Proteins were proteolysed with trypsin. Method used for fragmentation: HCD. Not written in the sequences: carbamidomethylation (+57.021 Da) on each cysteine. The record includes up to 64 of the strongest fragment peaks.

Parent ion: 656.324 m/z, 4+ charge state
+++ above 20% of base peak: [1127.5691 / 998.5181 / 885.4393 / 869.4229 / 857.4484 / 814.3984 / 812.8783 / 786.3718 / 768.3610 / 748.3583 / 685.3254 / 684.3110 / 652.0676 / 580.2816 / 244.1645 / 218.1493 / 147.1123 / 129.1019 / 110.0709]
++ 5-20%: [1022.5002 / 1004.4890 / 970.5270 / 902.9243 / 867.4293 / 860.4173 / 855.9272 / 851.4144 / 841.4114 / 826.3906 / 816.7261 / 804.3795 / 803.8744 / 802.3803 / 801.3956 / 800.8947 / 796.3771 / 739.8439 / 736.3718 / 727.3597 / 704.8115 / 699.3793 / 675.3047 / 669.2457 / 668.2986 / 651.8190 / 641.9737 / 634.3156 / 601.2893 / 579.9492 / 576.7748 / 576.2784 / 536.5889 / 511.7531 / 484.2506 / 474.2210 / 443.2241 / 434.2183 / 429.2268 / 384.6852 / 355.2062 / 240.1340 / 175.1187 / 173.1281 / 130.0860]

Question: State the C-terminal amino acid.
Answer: K, that is, lysine.

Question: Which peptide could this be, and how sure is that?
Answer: ANDRLDTVLEKSEEHADSKEHAK
How sure: very high, 99%

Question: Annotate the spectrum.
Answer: y1 (147.11); y2 (218.15); y3 (355.21); y4 (484.25); y6 (699.38); y7 (814.40); y9 (1022.50); y9++ (511.75); y10++ (576.28); y12++ (684.31); y13++ (748.36); y14++ (812.88); b6 (685.33); b7 (786.37); b8 (885.44); b8++ (443.22); b9 (998.52); b10 (1127.57); b13++ (736.37); b14++ (800.89); b15++ (869.42); b15+++ (579.95); b17+++ (641.97); b21+++ (802.38); y1-H2O (129.10); y1-NH3 (130.09); y9-H2O (1004.49); y12-H2O++ (675.30); y13-NH3++ (739.84); y14-H2O++ (803.87); b6-NH3 (668.30); b7-H2O (768.36); b7-H2O++ (384.69); b8-H2O (867.43); b8-H2O++ (434.22); b13-H2O++ (727.36); b15-H2O++ (860.42); a8 (857.45); a9 (970.53); p-H2O++++ (651.82); p-NH3++++ (652.07); internal-EKSE (474.22); imm. H (110.07); y10++ isotope (576.77); b15+++ isotope (580.28); b14++ isotope (801.40); y14-H2O++ isotope (804.38)